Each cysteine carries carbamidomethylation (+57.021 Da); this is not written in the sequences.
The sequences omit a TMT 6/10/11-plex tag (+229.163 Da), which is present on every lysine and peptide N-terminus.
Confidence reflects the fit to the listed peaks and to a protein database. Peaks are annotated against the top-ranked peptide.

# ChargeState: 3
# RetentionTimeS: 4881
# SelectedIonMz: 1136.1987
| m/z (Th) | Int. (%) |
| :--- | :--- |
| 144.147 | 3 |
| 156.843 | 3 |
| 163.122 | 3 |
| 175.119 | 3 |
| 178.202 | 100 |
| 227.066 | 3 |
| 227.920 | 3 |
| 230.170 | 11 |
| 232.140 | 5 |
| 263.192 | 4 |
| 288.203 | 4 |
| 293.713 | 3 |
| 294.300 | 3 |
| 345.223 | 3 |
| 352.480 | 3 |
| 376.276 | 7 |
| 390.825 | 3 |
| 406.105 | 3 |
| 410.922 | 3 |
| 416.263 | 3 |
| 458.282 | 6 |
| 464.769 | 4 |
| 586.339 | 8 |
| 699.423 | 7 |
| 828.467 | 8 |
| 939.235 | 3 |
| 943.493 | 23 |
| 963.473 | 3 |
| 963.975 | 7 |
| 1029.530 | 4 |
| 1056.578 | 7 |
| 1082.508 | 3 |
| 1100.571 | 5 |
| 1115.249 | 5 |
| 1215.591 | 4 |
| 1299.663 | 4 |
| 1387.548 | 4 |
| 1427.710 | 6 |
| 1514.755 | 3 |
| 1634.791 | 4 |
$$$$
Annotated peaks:
m/z 175.12: y1
m/z 232.14: y2
m/z 345.22: y3
m/z 416.26: y4
m/z 1029.53: y9
m/z 1100.57: y10
m/z 1215.59: y11
m/z 458.28: b2
m/z 586.34: b3
m/z 699.42: b4
m/z 828.47: b5
m/z 943.49: b6
m/z 1056.58: b7
m/z 1299.66: b9
m/z 1427.71: b10
m/z 230.17: intact tag
Best match: IDQIEDLQDQLEDM[Oxidation]MEDANEIQEALGR 0.50 / IDQIEDLQDQLEDMM[Oxidation]EDANEIQEALGR 0.50
Localization is not certain.
Protein's organism: Mus musculus
Observed mass: 3405.574 Da

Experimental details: Sample: Mus musculus. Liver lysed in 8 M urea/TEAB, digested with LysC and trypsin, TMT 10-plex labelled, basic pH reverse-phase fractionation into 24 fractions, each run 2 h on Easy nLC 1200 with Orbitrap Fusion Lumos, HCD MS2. enzyme=trypsin. Acquired on Orbitrap Fusion Lumos with HCD.